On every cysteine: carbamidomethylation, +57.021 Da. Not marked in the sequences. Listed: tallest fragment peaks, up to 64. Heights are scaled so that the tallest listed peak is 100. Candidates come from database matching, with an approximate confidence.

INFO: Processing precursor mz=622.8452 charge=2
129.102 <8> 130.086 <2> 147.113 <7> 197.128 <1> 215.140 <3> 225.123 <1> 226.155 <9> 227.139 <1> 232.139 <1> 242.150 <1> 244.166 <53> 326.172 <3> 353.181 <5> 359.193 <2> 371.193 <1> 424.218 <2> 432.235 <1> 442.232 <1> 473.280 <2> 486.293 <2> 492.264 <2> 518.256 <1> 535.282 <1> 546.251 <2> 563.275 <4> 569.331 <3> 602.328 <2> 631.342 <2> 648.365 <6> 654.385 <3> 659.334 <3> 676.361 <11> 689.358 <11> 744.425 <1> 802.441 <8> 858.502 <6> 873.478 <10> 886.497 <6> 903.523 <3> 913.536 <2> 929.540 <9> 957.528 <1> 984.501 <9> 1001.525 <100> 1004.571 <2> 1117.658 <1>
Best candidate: RFQMIPLDPK, probability 0.99
Mods: none
Molecular formula: C57H93N15O14S
Intensity explained: 76%
Bonds covered: 6 of 9
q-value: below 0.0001
Protein: Thrombospondin-1 (THBS1, P07996)
Organism: Homo sapiens
Observed mass: 1243.676 Da
Peak annotations:
mz,ion
129.102,y1-H2O
130.086,y1-NH3
147.113,y1
226.155,y2-H2O
227.139,y2-NH3
244.166,y2
326.172,internal PLD
359.193,y3
432.235,b3
492.264,b8-H2O++
535.282,a4
546.251,b4-NH3
563.275,b4
569.331,y5
648.365,a5
659.334,b5-NH3
676.361,b5
858.502,a7
886.497,b7
984.501,b8-NH3
1001.525,b8

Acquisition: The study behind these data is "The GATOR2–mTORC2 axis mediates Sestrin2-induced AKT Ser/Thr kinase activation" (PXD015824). Organism(s): Homo sapiens. Experimental condition: strain: HepG2; material: cell lysate; extract: anti-Flag pull-down; time: 24 h after adenovirus. Enzymatic digestion was performed using trypsin. MS instrument: Orbitrap Fusion | fragmentation: HCD.